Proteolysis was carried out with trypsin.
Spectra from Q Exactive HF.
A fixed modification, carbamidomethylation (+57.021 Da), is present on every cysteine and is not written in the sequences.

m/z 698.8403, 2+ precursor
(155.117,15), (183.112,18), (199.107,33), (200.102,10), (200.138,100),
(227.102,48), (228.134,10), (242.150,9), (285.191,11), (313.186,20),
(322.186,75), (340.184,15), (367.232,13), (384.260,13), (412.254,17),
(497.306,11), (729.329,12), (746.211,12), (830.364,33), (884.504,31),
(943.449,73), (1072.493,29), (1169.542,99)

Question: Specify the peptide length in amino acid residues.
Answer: Length: 11 residues.

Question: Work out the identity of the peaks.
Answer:
y2 322.186
y6 830.364
y7 943.449
y8 1072.493
y9 1169.542
b2 228.134
a2 200.138
int PE-CO 199.107
int PE 227.102
int IPE 340.184

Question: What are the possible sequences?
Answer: NIPELTYEDFR [0.99]

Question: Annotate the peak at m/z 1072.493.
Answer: m/z: 1072.493 | Ion: y8 | Description: the last 8 residues (ELTYEDFR), charge 1+

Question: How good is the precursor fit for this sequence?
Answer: We calculate m/z 698.8408, so the error is -0.7 ppm.

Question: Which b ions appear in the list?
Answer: b2.

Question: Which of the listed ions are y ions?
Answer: y2, y6, y7, y8 and y9.